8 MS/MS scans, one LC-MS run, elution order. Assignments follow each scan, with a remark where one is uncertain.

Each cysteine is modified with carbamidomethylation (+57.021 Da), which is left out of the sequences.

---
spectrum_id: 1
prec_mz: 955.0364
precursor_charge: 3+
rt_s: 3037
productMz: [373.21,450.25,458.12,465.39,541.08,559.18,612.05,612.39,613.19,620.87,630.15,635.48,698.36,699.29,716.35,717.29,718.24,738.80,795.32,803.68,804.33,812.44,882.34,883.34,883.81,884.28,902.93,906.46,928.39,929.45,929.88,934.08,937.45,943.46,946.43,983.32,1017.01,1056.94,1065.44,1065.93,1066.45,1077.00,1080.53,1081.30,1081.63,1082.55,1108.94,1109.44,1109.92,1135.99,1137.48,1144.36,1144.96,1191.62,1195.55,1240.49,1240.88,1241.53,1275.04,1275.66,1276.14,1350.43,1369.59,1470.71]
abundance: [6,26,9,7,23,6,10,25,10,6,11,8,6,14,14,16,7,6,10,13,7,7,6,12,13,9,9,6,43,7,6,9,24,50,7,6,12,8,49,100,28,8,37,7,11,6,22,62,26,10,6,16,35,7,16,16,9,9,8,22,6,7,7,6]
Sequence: QGECTASPDYM(+15.99)HTECPTSCGLCSAK - near certain
Precursor mass error: -5.2 ppm
Matched intensity: 45%
Bond coverage: 17 of 24
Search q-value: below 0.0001
Source protein: ShKT domain-containing protein (AB1Y20_010548, A0AB34IRD8)
Matched peaks: 458.12 is b4-NH3, 465.39 is y4, 541.08 is y10^2+, 559.18 is b5-NH3, 620.87 is y11^2+, 630.15 is b6-NH3, 635.48 is y6, 716.35 is b7-H2O, 717.29 is b7-NH3, 718.24 is b7-NH3 13C, 738.80 is b13-H2O^2+, 795.32 is y7, 804.33 is y14^2+, 812.44 is b14^2+, 882.34 is y8, 883.34 is b15-H2O^2+, 928.39 is b9-H2O, 929.45 is b9-H2O 13C, 946.43 is b9, 983.32 is y9, 1017.01 is y17^2+, 1065.44 is y18^2+, 1080.53 is y10, 1108.94 is y19^2+, 1109.44 is b10, 1144.36 is y20^2+, 1240.49 is y11, 1275.04 is y22^2+, 1369.59 is y12, 1470.71 is y13

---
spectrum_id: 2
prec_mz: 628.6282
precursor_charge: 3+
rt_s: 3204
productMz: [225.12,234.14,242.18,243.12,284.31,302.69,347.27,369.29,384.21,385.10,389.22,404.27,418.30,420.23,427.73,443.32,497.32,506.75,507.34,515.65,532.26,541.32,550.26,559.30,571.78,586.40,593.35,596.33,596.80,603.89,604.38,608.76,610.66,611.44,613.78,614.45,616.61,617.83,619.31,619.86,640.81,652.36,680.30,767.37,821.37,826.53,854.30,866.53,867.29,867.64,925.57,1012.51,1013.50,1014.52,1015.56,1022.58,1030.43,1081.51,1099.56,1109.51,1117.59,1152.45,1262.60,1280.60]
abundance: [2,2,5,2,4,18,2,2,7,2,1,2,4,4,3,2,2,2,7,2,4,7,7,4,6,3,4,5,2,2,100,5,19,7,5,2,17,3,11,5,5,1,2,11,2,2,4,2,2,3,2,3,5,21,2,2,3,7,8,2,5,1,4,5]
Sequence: ELLKGETDGSSYPSGGMR - very likely
Precursor mass error: -5.5 ppm
Matched intensity: 54%
Bond coverage: 6 of 17
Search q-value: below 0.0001
Source protein: GS catalytic domain-containing protein (AB1Y20_014018, A0AB34II45)
Matched peaks: 302.69 is y6^2+, 384.21 is y7^2+, 420.23 is y4, 427.73 is y8^2+, 506.75 is b10-H2O^2+, 507.34 is y5, 541.32 is b5, 550.26 is b11-H2O^2+, 559.30 is b11^2+, 604.38 is y6, 640.81 is b12^2+, 767.37 is y7, 854.30 is y8, 925.57 is b9-H2O, 1012.51 is b10-H2O, 1013.50 is b10-NH3, 1030.43 is b10, 1099.56 is b11-H2O, 1117.59 is b11, 1262.60 is b12-H2O, 1280.60 is b12

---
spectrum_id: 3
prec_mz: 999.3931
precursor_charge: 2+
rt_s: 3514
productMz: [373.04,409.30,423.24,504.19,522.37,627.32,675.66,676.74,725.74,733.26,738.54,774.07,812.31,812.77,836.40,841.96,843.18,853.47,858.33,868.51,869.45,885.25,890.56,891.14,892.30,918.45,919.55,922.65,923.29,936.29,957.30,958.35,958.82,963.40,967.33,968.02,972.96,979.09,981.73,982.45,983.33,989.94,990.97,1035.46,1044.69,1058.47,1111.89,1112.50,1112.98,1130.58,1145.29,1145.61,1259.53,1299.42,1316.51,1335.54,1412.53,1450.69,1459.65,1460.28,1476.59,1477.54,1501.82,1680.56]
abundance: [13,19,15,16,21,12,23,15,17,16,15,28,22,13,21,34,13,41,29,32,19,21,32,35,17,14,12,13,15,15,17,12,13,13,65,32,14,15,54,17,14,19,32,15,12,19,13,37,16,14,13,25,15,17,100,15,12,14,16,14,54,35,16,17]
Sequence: MSVGFCGNSTCM(+15.99)QEVM(+15.99)K - near certain
Precursor mass error: -5.2 ppm
Matched intensity: 34%
Bond coverage: 9 of 16
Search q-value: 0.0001
Source protein: Tubulin beta chain (AB1Y20_011413, A0AB34ILT0)
Matched peaks: 504.19 is b5-H2O or y4-H2O, 522.37 is y4 or b5, 812.31 is y13^2+, 836.40 is b8-NH3, 853.47 is b8, 890.56 is y15^2+, 923.29 is b9-NH3, 957.30 is y7, 958.35 is y7 13C, 1058.47 is y8, 1145.61 is y9, 1259.53 is y10, 1316.51 is y11, 1459.65 is b13-NH3 or y12-NH3, 1476.59 is y12, 1477.54 is y12 13C, 1680.56 is y14

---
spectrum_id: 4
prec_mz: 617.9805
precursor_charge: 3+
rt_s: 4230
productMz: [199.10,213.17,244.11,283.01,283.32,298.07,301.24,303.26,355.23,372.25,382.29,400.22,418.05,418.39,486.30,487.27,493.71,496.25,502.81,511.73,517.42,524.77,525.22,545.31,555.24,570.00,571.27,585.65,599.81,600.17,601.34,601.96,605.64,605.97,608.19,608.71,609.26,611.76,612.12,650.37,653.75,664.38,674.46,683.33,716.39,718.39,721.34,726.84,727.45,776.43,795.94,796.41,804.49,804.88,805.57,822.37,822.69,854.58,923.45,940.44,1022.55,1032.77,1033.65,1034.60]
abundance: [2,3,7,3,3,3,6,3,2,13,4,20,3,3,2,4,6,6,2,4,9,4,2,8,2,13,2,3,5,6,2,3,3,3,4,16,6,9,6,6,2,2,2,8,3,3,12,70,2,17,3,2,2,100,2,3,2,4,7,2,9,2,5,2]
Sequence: SGVGVSSMGVM(+15.99)KPELVMK - likely or SGVGVSSM(+15.99)GVMKPELVMK - long shot
The doubt is over which residue is modified.
Source protein: V-type proton ATPase proteolipid subunit (AB1Y20_009433, A0AB34K3X4)
Matched peaks (top candidate): 244.11 is b3, 301.24 is b4, 372.25 is a5, 400.22 is b5, 487.27 is b6, 570.00 is y16^3+, 608.71 is b13-H2O^2+ or b13-NH3^2+, 683.33 is y12^2+, 716.39 is y6, 726.84 is y13^2+, 776.43 is y14^2+, 804.88 is y15^2+, 854.58 is y16^2+

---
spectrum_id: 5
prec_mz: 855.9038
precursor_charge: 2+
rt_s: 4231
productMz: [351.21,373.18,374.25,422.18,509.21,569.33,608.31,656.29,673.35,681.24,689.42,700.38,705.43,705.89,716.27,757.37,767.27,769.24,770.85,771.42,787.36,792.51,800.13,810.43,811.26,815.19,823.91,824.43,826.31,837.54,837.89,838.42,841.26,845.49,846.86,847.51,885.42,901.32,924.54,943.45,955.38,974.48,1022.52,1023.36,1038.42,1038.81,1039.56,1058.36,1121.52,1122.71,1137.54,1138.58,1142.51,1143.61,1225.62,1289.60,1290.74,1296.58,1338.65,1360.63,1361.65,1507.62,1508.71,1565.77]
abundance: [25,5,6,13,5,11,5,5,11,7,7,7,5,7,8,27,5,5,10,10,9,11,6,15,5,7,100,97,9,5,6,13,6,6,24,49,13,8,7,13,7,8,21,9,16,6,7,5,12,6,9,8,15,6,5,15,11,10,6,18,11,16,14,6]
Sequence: LGMSGQVHNAM(+15.99)FAFGK - very likely or LGM(+15.99)SGQVHNAMFAFGK - long shot
The doubt is over which residue is modified.
Precursor mass error: -5.1 ppm
Matched intensity: 34%
Bond coverage: 11 of 15
Source protein: GS catalytic domain-containing protein (AB1Y20_014018, A0AB34II45)
Matched peaks (top candidate): 351.21 is y3, 422.18 is y4, 569.33 is y5, 656.29 is b7-NH3, 673.35 is b7, 705.43 is y13^2+, 716.27 is y6, 770.85 is y14^2+, 787.36 is y7, 810.43 is b8, 811.26 is b8 13C, 846.86 is parent-H2O^2+, 901.32 is y8, 924.54 is b9, 1038.42 is y9, 1137.54 is y10, 1142.51 is b11, 1143.61 is b11 13C, 1289.60 is b12, 1290.74 is b12 13C, 1360.63 is b13, 1361.65 is b13 13C, 1507.62 is b14, 1508.71 is b14 13C

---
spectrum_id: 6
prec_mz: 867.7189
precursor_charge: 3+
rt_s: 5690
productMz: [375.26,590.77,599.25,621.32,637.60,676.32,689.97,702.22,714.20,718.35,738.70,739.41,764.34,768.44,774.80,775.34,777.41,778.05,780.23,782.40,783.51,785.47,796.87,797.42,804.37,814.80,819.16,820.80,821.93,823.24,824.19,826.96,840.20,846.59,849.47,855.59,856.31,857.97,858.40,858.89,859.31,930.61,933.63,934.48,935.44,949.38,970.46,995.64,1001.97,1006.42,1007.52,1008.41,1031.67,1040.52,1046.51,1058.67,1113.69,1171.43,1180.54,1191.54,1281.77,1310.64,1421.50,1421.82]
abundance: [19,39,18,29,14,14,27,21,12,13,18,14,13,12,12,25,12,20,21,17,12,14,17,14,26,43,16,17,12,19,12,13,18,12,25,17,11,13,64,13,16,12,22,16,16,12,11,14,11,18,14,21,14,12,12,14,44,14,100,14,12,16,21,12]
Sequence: LQLDEDYEGQTEPDGEM(+15.99)FLVEK - very likely
Precursor mass error: -4.9 ppm
Matched intensity: 27%
Bond coverage: 6 of 21
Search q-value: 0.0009
Source protein: Large ribosomal subunit protein uL18 C-terminal eukaryotes domain-containing protein (AB1Y20_023237, A0AB34JFM4)
Matched peaks: 375.26 is y3, 590.77 is y10^2+, 599.25 is b5, 764.34 is y6-H2O, 782.40 is y6, 1001.97 is y17^2+, 1006.42 is b8, 1007.52 is b8 13C, 1113.69 is b19^2+, 1180.54 is y10, 1191.54 is b10, 1421.50 is b12

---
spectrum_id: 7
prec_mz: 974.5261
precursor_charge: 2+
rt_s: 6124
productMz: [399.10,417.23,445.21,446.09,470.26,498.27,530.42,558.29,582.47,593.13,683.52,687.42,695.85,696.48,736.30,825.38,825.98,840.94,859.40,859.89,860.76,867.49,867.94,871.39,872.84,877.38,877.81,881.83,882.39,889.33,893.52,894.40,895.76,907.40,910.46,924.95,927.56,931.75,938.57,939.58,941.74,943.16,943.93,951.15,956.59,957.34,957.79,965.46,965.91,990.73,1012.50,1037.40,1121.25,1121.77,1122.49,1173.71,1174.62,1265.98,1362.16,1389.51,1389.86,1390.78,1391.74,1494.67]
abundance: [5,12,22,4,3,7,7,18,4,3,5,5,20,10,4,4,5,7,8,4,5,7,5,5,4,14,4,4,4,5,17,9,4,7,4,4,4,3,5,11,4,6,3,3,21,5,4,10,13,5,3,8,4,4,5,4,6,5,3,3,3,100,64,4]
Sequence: (-17.03)-QGYLIPTAEVPITNLHAK - very likely
Precursor mass error: -4.6 ppm
Matched intensity: 60%
Bond coverage: 7 of 17
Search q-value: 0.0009
Source protein: Serine--tRNA ligase (AB1Y20_013213, A0AB34IL21)
Matched peaks: 417.23 is a4, 445.21 is b4, 446.09 is b4 13C, 558.29 is b5, 582.47 is y5, 683.52 is y6, 695.85 is y13^2+, 893.52 is y8, 894.40 is y8 13C, 938.57 is b9-H2O, 939.58 is b9-NH3, 956.59 is b9, 965.46 is parent-H2O^2+, 1037.40 is b10-H2O, 1121.77 is y10, 1174.62 is y11-H2O, 1390.78 is y13, 1391.74 is y13 13C

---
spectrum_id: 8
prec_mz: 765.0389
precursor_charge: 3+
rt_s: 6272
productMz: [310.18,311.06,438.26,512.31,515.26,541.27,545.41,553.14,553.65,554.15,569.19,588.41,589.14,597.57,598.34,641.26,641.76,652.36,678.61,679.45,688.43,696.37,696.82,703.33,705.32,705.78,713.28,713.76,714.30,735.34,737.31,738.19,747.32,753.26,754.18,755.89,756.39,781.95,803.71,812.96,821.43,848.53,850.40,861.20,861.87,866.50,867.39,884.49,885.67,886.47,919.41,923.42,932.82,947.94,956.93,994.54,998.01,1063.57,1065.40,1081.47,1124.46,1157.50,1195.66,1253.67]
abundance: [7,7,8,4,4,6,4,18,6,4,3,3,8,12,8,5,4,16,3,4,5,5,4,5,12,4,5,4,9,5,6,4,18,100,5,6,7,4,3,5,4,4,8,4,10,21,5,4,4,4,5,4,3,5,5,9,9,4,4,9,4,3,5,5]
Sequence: QGLMTTVHATTASQLTVDGSM(+15.99)K - near certain
Precursor mass error: -6.1 ppm
Matched intensity: 52%
Bond coverage: 10 of 21
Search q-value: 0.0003
Matched peaks: 438.26 is y4, 553.14 is y5, 652.36 is y6, 705.32 is b14-H2O^2+ or y14-NH3^2+, 714.30 is b14^2+ or b7-NH3, 735.34 is y7-H2O, 753.26 is y7, 754.18 is y7 13C, 781.95 is y15^2+, 821.43 is b16^2+, 848.53 is y8-H2O, 861.87 is b17-H2O^2+, 866.50 is y8, 867.39 is y8 13C, 994.54 is y9, 998.01 is y19^2+, 1063.57 is y10-H2O, 1081.47 is y10, 1253.67 is y12

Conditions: The sample comes from Prymnesium parvum. Recorded for this sample: strain: 12B1; material: lyophilized cell pellet; extract: tryptic peptides (urea/SDS lysate). The protein sample was treated with trypsin for digestion. The mass spectrometer used was Orbitrap Fusion, with CID as the fragmentation method. MS2 resolution: low (0.5 m/z tolerance).